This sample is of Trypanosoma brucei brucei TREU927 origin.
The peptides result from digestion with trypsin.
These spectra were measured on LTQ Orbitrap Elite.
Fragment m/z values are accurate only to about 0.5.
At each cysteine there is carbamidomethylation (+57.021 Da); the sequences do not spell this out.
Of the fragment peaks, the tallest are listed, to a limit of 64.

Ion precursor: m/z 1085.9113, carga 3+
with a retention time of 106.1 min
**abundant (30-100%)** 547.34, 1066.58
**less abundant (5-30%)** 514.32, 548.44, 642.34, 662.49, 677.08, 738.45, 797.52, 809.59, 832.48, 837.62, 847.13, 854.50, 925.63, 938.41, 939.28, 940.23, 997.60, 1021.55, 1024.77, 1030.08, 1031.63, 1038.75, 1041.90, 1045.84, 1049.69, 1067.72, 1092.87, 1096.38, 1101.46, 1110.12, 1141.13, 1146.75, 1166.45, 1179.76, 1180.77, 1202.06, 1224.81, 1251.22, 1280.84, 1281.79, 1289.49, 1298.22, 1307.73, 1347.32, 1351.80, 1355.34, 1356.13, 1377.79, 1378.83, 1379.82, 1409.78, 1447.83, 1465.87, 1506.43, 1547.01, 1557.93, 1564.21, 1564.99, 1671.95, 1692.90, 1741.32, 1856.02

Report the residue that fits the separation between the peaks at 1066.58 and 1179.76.
For a gap of 113.18, the match is leucine or isoleucine (L/I), with residue mass 113.08.

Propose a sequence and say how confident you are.
VALDENIVALQNALVSNIAQIQEFDPGFAR [90%]

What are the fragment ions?
y5 at 547.34, y5 isotope at 548.44, b6 at 642.34, y6 at 662.49, b7-NH3 at 738.45, y7 at 809.59, b8-NH3 at 837.62, y15 2+ at 847.13, b8 at 854.50, b9 at 925.63, b10 at 1038.75, y19 2+ at 1045.84, y9 at 1066.58, y9 isotope at 1067.72, y21 2+ at 1166.45, y10 at 1179.76, y10 isotope at 1180.77, y22 2+ at 1202.06, y23 2+ at 1251.22, b12 at 1280.84, b12 isotope at 1281.79, y11 at 1307.73, b13 at 1351.80, b25 2+ at 1355.34, y12 at 1378.83, y12 isotope at 1379.82, b14-NH3 at 1447.83, b15-NH3 at 1547.01, y15 at 1692.90

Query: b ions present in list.
b6, b8, b9, b10, b12, b13 and b25.